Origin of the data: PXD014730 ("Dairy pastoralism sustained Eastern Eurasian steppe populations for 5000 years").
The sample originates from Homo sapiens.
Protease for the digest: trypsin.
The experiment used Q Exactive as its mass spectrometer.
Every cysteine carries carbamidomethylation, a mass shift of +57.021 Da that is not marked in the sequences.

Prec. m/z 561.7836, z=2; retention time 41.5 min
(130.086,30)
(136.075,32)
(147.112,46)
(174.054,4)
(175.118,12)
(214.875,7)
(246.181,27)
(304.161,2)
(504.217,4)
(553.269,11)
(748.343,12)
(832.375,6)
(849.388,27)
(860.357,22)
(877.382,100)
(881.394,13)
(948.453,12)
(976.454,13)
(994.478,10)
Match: W[+31.9898]ERPFEVK 0.85; or none of these 0.15
Chemical formula: C52H75N13O15; Precursor error: +1.9 ppm; Cleavages seen: 4 of 7; From protein: Alpha-1-antitrypsin (SERPINA1, P01009); Residues: 218-225; Protein's organism: Homo sapiens; Observed mass: 1121.553 Da; Order taken from the database: W1-R3, P4-F5
Peaks accounted for:
- 130.086: y1-NH3
- 147.112: y1
- 246.181: y2
- 504.217: b3
- 553.269: prec-NH3++
- 748.343: b5
- 849.388: a6
- 860.357: b6-NH3
- 877.382: b6
- 948.453: a7
- 976.454: b7